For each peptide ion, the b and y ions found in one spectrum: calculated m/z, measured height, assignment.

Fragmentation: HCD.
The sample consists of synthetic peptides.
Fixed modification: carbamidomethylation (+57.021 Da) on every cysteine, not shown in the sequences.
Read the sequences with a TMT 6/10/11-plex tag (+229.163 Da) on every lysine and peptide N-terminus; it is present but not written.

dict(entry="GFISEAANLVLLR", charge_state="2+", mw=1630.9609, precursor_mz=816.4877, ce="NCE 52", mzs=[175.119,287.192,288.203,401.287,434.260,500.355,547.344,613.440,634.376,727.482,763.419,798.520,834.456,869.557,905.493,1019.536,1085.631], intensities=[92,100,15,9,87,5,53,3,34,1,78,2,45,3,22,15,2], assignment=["y1","b1","y2","y3","b2","y4","b3","y5","b4","y6","b5","y7","b6","y8","b7","b8","y10"])

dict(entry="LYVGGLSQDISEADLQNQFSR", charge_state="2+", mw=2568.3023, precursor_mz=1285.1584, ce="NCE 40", mzs=[175.119,262.151,343.254,409.219,506.318,537.278,605.386,651.321,662.407,719.429,779.379,832.513,892.464,919.545,1007.490,1047.604,1078.528,1162.631,1207.570,1275.715,1294.602,1362.747,1407.686,1491.789,1522.713,1650.772,1677.853,1737.804,1850.888,1907.909,1964.931], intensities=[15,5,100,6,94,7,37,10,23,33,8,21,82,9,8,4,16,28,4,5,13,2,27,2,6,2,5,5,1,2,6], assignment=["y1","y2","b1","y3","b2","y4","b3","y5","b4","b5","y6","b6","y7","b7","y8","b8","y9","b9","y10","b10","y11","b11","y12","b12","y13","y14","b14","y15","y16","y17","y18"])

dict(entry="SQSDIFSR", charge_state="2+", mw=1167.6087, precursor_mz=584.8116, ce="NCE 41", mzs=[175.119,262.151,317.202,409.219,445.261,522.303,532.293,637.330,647.320,724.362,760.404,852.421,907.472], intensities=[31,7,10,7,9,52,7,3,100,5,23,4,5], assignment=["y1","y2","b1","y3","b2","y4","b3","y5","b4","y6","b5","y7","b6"])

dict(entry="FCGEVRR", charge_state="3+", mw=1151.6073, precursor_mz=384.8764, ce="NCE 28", mzs=[166.114,175.119,215.648,308.680,331.220,377.239,388.695,430.288,489.755,537.269,594.291,616.353,723.333], intensities=[1,26,100,2,2,9,6,2,16,5,9,1,32], assignment=["y2 2+","y1","y3 2+","y5 2+","y2","b1","y6 2+","y3","b6 2+","b2","b3","y5","b4"])